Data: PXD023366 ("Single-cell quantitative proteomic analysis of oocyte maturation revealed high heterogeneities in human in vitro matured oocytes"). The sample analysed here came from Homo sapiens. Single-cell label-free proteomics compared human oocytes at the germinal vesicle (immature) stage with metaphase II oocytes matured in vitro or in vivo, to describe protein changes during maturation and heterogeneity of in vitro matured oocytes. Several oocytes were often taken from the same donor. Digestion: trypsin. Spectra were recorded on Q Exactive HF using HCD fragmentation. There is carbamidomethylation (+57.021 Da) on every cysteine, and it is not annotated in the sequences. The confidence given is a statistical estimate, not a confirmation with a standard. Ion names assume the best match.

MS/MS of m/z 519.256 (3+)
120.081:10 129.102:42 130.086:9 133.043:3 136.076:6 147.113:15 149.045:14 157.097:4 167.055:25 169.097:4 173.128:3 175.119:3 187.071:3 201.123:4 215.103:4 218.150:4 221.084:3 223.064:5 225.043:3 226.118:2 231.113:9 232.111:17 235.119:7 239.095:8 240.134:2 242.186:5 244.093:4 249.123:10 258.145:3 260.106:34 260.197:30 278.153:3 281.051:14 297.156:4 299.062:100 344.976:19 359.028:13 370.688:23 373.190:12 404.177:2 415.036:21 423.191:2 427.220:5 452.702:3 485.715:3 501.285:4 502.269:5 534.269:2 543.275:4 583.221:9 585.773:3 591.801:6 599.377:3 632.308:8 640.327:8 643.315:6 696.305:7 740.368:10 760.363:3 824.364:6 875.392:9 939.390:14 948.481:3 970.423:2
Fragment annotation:
- 120.081: F immonium
- 129.102: y(1)-H2O
- 130.086: y(1)-NH3
- 147.113: y(1)
- 249.123: a(2)
- 278.153: y(2)
- 427.220: y(11)^3
- 534.269: y(9)-H2O^2
- 543.275: y(9)^2
- 591.801: y(10)^2
- 632.308: y(5)
- 640.327: y(11)^2
- 948.481: y(8)
Leading candidate: EFPPHSTKPQEMK [probable, 90%]
Mods: none
Matched intensity: 20%
Bonds covered: 7 of 12
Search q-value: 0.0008
From protein: NACHT, LRR and PYD domains-containing protein 13 (NLRP13, Q86W25)
Location: 555-567